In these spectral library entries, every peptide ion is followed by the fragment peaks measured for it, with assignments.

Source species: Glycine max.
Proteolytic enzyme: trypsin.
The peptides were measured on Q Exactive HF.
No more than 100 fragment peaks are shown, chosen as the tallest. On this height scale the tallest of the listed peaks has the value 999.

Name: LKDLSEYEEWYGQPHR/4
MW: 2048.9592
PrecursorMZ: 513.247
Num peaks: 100
143.081 142
147.076 73
147.112 237
156.077 89
157.060 82
158.092 36 y1-NH3
159.091 544 imm W
161.092 178
170.059 35
171.076 83
171.112 36
173.128 39
175.071 33
175.119 398 y1
183.149 130
185.165 338
186.087 67
187.086 66
187.143 109
189.087 206
197.128 72
199.071 33
201.123 168
204.134 66
211.144 71
213.099 67
213.160 82
215.139 78
229.117 82
233.165 105
235.119 77
235.144 149
238.117 38
241.082 67
242.186 36 b2
248.161 156
249.160 92
259.093 70
263.103 82
265.118 140
267.119 67
270.123 94
284.158 112
288.135 110
293.113 101
294.181 97
298.118 80
301.187 262
305.129 90
310.176 220
312.177 112 y2
322.156 145
328.124 91
342.203 35
349.150 72 internal YGQ
357.214 97 b3
362.170 62
376.187 168
379.191 117 y6 2+
385.209 36
392.205 94 y3-NH3
409.230 999 y3
423.260 72
427.169 78
441.254 65
458.241 35
459.256 102
462.292 63
463.718 108 y7-NH3 2+
472.238 35
475.257 34
476.254 67
489.275 75
505.297 35
520.269 36
536.344 106
537.285 37 y4
555.276 36
576.335 191
577.284 90 y5-NH3
583.260 47
594.309 762 y5
601.283 68
627.315 67
651.380 59
686.371 133 b6
698.351 84
703.303 67
723.401 518
740.348 33 y6-NH3
748.414 38
755.372 86
757.372 512 y6
798.439 337
813.376 306
836.489 317
897.509 206
911.455 119
913.454 69
943.455 104 y7
Estimated confidence: near certain, 99%

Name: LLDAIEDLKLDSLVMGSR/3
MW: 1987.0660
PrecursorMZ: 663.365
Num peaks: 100
140.081 24
141.066 28
143.117 21
147.112 30
155.081 17
157.133 28
158.092 68 y1-NH3
159.077 17
159.091 25
168.077 141
169.060 24
169.132 15
170.059 25
173.128 22
175.118 120 y1
185.164 21
186.087 141
187.071 25
187.088 15
187.107 16
187.144 57
197.128 27
199.107 17
199.180 213 a2
201.123 52
213.159 15
215.139 29
217.134 25
219.149 58
224.102 22
227.175 70 b2
229.117 30
240.134 17
242.185 15
243.133 27
245.076 19
245.129 52 y2-NH3
247.144 44
259.138 17
260.197 19
276.165 16
279.117 24
284.139 16
299.117 86
300.101 124
300.156 76
317.128 231
319.172 47 y3
326.169 86
336.138 64
342.203 57 b3
358.162 62
360.198 24
376.171 26
390.182 17
406.186 17
418.192 25
419.177 141
429.200 22
436.203 25
446.187 84
447.170 208
450.214 70 y4
459.207 15
459.270 26
464.199 53
518.246 71
535.266 17
544.229 28
545.253 87
546.240 79
549.284 60 y5
553.304 24 y10 2+
554.273 21
587.328 52
634.300 102
635.312 19
651.328 999
654.833 136
659.335 24
684.388 23
747.383 20
749.398 80 y7
764.412 458
764.550 23
766.407 21
804.341 54
863.482 331
864.463 149
865.439 56
881.463 60 y16 2+
977.506 183 y9
1010.549 381
1012.539 23
1105.606 76 y10
1141.582 141
1142.602 90
1198.621 74
1333.708 23 y12
1563.527 20
Estimated confidence: near certain, 99%